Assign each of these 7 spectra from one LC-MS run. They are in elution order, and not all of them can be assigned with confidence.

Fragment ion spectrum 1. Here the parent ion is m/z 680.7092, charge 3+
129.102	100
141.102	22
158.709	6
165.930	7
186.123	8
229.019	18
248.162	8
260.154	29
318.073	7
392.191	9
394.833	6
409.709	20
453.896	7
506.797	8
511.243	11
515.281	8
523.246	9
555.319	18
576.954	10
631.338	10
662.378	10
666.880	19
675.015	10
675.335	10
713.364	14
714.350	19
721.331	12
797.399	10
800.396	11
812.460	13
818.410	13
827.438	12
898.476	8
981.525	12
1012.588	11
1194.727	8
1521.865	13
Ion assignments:
260.154 y4^2
818.410 y7
409.709 y7^2
812.460 b7
1012.588 b9
506.797 b9^2
555.319 b10^2
800.396 y7-18
141.102 b3-18^2
Assignment: KIGRIEDVTPIPSDSTRR
Probability: 90%
Runners-up: none
Modified residues: none | Error: -3.2 ppm | Observed mass: 2039.106 Da | Order taken from the database: K1-D7, V8-T9, P12-D14, S15-R18

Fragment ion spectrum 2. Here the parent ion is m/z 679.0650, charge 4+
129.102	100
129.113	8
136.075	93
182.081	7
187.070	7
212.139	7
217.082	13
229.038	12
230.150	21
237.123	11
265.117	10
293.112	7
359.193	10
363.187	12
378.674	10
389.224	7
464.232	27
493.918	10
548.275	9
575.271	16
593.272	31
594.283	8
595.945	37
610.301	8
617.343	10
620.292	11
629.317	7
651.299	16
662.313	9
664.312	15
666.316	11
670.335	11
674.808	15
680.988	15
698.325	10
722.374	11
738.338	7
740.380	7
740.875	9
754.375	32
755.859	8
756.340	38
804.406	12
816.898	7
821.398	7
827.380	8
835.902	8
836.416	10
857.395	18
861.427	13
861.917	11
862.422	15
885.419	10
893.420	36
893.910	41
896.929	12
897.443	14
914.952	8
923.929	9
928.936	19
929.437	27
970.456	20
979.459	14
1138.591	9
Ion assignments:
363.187 y3
464.232 y4
593.272 y5
756.340 y6
378.674 y6^2
857.395 y7
389.224 b3
662.313 b10^2
754.375 b12^2
835.902 b13^2
893.420 b14^2
595.945 b14^3
928.936 b15^2
979.459 b16^2
217.082 y2-18
575.271 y5-18
738.338 y6-18
651.299 y11-18^2
212.139 b2-64
827.380 b7-17
970.456 b16-18^2
674.808 parent-17^4
187.070 internal-DA
230.150 internal-TK
237.123 internal-TY-28
265.117 internal-TY
293.112 internal-YE
359.193 internal-ETK
129.113 immonium R
136.075 immonium Y
929.437 b15^2 M+1
Assignment: KM[Oxidation]LPDKDC[Carbamidomethyl]RYALYDATYETKES
Probability: 90%
Runners-up: none
Modified residues: oxidation on M2 and carbamidomethylation on C8 | Error: -3.8 ppm | Observed mass: 2712.231 Da | Order taken from the database: K1-L3, P4-Y10, A11-L12, K20-S22

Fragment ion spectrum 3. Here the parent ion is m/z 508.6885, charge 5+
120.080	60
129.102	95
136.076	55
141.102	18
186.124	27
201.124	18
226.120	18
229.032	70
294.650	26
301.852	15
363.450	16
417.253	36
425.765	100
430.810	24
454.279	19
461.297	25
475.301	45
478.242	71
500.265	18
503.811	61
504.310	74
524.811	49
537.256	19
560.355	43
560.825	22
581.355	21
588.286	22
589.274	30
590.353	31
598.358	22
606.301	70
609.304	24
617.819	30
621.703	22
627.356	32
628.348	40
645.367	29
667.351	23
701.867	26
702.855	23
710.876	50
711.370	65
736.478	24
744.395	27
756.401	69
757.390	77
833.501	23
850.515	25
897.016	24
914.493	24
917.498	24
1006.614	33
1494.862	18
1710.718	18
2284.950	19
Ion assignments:
478.242 y4
606.301 y5
617.819 y12^2
667.351 y13^2
710.876 y14^2
186.124 b2
736.478 b7
850.515 b8
425.765 b8^2
475.301 b9^2
1006.614 b10
503.811 b10^2
560.355 b11^2
621.703 b19^3
588.286 y5-18
589.274 y5-17
294.650 y5-18^2
609.304 y12-17^2
701.867 y14-18^2
141.102 b3-18^2
833.501 b8-17
417.253 b8-17^2
201.124 internal-LS
504.310 b10^2 M+1
Assignment: KGIRPAINVGLSVSRVGSAAQTRAM
Probability: 90%
Runners-up: none
Modified residues: none | Error: -4.5 ppm | Observed mass: 2538.406 Da | Order taken from the database: K1-G2, I3-I7, S14-A19, T22-M25

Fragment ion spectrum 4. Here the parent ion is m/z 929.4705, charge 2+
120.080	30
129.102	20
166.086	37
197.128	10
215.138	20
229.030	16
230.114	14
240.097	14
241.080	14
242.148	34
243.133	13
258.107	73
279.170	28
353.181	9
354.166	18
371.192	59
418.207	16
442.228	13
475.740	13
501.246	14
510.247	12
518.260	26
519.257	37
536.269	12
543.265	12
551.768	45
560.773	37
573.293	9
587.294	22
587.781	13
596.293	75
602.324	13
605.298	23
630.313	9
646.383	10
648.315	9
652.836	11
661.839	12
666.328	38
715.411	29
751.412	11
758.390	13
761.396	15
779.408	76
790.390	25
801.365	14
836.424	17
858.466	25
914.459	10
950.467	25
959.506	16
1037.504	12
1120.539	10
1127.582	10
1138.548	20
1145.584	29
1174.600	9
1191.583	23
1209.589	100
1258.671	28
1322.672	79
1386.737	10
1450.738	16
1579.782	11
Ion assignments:
166.086 y1
279.170 y2
536.269 y4
418.207 b4
519.257 b5
666.328 b6
779.408 b7
836.424 b8
950.467 b9
475.740 b9^2
1037.504 b10
1138.548 b11
1209.589 b12
605.298 b12^2
1322.672 b13
661.839 b13^2
1450.738 b14
1579.782 b15
790.390 b15^2
518.260 y4-18
1174.600 y11-18
501.246 b5-18
648.315 b6-18
761.396 b7-18
510.247 b10-18^2
1120.539 b11-18
560.773 b11-18^2
1191.583 b12-18
596.293 b12-18^2
652.836 b13-18^2
751.412 a7
215.138 internal-EL-28
230.114 internal-QE-28
240.097 internal-QE-18
242.148 internal-IQ
243.133 internal-EL
258.107 internal-QE
353.181 internal-IQE-18
371.192 internal-IQE
442.228 internal-AIQE
120.080 immonium F
Assignment: KMSATFIGNSTAIQELF
Probability: 50%
Runners-up: KM[Oxidation]AATFIGNSTAIQELF (confidence 20%); KMASTFIGNSTAIQELF (confidence 20%)
The fragments do not clearly separate these candidates.
Observed mass: 1856.926 Da

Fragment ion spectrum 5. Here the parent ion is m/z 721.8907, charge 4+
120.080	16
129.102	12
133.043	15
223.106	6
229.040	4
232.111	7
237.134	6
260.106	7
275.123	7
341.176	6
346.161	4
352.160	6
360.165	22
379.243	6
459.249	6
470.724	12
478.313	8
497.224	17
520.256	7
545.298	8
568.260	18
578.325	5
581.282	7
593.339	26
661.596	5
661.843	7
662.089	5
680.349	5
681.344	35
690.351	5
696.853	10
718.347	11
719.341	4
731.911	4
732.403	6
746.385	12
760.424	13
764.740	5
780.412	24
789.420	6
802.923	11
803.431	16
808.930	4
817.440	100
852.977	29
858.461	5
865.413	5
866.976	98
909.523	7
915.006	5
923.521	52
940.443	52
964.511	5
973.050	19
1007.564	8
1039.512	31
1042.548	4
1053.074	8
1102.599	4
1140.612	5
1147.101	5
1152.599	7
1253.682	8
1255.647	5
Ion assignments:
223.106 y2
360.165 y3
497.224 y4
568.260 y5
681.344 y6
341.176 y6^2
780.412 y7
940.443 y8
470.724 y8^2
1039.512 y9
520.256 y9^2
1152.599 y10
764.740 y20^3
661.596 y23^4
379.243 b3
478.313 b4
593.339 b5
731.911 b12^2
760.424 b13^2
817.440 b14^2
545.298 b14^3
866.976 b15^2
578.325 b15^3
923.521 b16^2
973.050 b17^2
1053.074 b18^2
1102.599 b19^2
808.930 b14-17^2
858.461 b15-17^2
915.006 b16-17^2
232.111 internal-VC[Carbamidomethyl]-28
237.134 internal-HV
260.106 internal-VC[Carbamidomethyl]
275.123 internal-HH
346.161 internal-AHH
352.160 internal-HVD
120.080 immonium F
133.043 immonium C(cam)
661.843 y23^4 M+1
662.089 y23^4 M+2
Assignment: KLHVDPENFRLLGNVLVC[Carbamidomethyl]VLAHHFG
Probability: 99%
Runners-up: none
Modified residues: carbamidomethylation on C18 | Error: +0.2 ppm | Observed mass: 2883.534 Da | Order taken from the database: K1-L2, P6-L12, F24-G25

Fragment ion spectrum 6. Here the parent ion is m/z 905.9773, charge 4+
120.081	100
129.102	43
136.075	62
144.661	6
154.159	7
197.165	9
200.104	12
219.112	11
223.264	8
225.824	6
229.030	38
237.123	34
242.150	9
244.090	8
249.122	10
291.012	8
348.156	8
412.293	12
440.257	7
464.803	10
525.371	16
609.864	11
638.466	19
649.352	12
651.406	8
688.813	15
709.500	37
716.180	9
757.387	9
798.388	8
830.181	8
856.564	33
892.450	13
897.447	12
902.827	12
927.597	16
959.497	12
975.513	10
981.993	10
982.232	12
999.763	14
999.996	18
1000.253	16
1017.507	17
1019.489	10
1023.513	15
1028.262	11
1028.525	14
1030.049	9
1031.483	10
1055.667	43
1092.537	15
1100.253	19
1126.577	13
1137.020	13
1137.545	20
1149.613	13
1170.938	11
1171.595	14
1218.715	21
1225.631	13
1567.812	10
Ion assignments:
237.123 y2
1149.613 y10
412.293 b4
525.371 b5
638.466 b6
709.500 b7
856.564 b8
927.597 b9
1055.667 b10
1218.715 b11
609.864 b11^2
219.112 y2-18
348.156 y3-18
1137.020 y19-17^2
200.104 internal-AQ
242.150 internal-LQ
120.081 immonium F
136.075 immonium Y
Assignment: KALVLIAFAQYLQQC[Carbamidomethyl]PFEDHVKLVNEVTEFA
Probability: 90%
Runners-up: none
Modified residues: carbamidomethylation on C15 | Error: +1.4 ppm | Observed mass: 3619.880 Da | Order taken from the database: K1-V4, L12-V21, K22-E29, F30-A31

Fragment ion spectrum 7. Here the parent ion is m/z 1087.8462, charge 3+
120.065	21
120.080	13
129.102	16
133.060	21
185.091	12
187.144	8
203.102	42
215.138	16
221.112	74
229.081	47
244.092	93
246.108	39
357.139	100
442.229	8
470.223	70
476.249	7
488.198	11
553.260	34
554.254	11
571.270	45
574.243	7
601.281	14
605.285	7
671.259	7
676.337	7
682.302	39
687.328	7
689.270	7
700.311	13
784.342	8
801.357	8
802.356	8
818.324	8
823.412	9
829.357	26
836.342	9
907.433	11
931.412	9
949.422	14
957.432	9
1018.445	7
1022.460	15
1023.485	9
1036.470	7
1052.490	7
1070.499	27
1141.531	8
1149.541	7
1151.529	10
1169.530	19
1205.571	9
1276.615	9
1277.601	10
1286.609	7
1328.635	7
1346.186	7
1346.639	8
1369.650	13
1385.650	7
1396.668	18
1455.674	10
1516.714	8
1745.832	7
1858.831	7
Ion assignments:
120.065 y1
221.112 y2
907.433 y9
1022.460 y10
1169.530 y11
1369.650 y13
1516.714 y14
1396.668 y25^2
229.081 b2
357.139 b3
470.223 b4
571.270 b5
700.311 b6
829.357 b7
1070.499 b9
1141.531 b10
1745.832 b15
1385.650 b24^2
203.102 y2-18
1151.529 y11-18
553.260 b5-18
682.302 b6-18
1052.490 b9-18
1455.674 b26-18^2
442.229 a4
801.357 a7
187.144 internal-LT-28
215.138 internal-LT
244.092 internal-DQ
476.249 internal-AEFK
488.198 internal-TEEQ
120.080 immonium F
802.356 a7 M+1
Assignment: [Acetyl]-ADQLTEEQIAEFKEAFSLFDKDGDGTITT
Probability: 99%
Runners-up: none
Modified residues: acetylation on the N-terminus | Error: -2.5 ppm | Observed mass: 3260.517 Da | Order taken from the database: A1-D2, Q8-I9, E11-A15, S17-L18, K21-D24, G25-I27

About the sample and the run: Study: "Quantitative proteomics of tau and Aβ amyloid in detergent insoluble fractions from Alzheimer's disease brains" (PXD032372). Species: Homo sapiens. Recorded for this sample: material: frontal cortex; clinical group: Alzheimer's disease. The digest was prepared with Lys-N. Run on Orbitrap Eclipse, fragmented with HCD.